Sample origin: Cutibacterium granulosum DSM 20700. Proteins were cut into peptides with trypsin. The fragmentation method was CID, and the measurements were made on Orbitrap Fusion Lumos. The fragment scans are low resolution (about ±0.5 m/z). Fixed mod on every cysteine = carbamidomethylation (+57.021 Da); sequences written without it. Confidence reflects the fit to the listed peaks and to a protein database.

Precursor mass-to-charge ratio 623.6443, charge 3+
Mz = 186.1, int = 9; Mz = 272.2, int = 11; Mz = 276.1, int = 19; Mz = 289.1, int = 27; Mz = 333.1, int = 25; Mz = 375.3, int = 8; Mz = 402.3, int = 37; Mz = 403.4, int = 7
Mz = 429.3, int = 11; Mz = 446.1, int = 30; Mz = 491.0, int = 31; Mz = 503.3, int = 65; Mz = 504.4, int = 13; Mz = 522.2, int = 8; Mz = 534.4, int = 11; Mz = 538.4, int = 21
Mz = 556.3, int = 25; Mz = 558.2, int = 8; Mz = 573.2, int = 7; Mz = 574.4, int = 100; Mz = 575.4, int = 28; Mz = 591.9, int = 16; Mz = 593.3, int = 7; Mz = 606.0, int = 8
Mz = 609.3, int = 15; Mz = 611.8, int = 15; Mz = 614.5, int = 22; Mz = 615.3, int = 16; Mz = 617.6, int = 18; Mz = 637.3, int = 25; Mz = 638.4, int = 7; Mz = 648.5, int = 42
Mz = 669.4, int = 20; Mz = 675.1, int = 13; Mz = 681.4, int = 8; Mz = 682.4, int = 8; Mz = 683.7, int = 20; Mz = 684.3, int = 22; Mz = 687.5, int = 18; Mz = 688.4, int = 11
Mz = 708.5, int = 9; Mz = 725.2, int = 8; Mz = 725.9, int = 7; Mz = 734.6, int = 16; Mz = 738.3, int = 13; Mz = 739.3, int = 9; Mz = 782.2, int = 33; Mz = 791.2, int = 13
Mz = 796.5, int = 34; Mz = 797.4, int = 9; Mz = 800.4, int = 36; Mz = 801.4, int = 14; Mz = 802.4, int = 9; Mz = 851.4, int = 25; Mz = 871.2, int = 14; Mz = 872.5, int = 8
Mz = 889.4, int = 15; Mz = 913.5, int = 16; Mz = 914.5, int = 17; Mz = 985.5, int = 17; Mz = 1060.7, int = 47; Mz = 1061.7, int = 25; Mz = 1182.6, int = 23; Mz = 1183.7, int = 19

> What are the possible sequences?
HLEDWGLESDIATLNR
Estimated confidence: 99%
Next best: none

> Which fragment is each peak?
272.2 -> y(2)-NH3; 289.1 -> y(2); 402.3 -> y(3); 403.4 -> y(3) 13C; 491.0 -> b(8)(2+); 503.3 -> y(4); 504.4 -> y(4) 13C; 534.4 -> b(9)(2+); 574.4 -> y(5); 575.4 -> y(5) 13C; 591.9 -> b(10)(2+); 648.5 -> b(11)(2+); 669.4 -> y(6)-H2O; 681.4 -> b(5); 683.7 -> b(12)(2+); 687.5 -> y(6); 734.6 -> b(13)(2+); 738.3 -> b(6); 782.2 -> b(14)-H2O(2+); 791.2 -> b(14)(2+); 802.4 -> y(7); 851.4 -> b(7); 872.5 -> y(8)-NH3; 889.4 -> y(8); 1182.6 -> b(10); 1183.7 -> b(10) 13C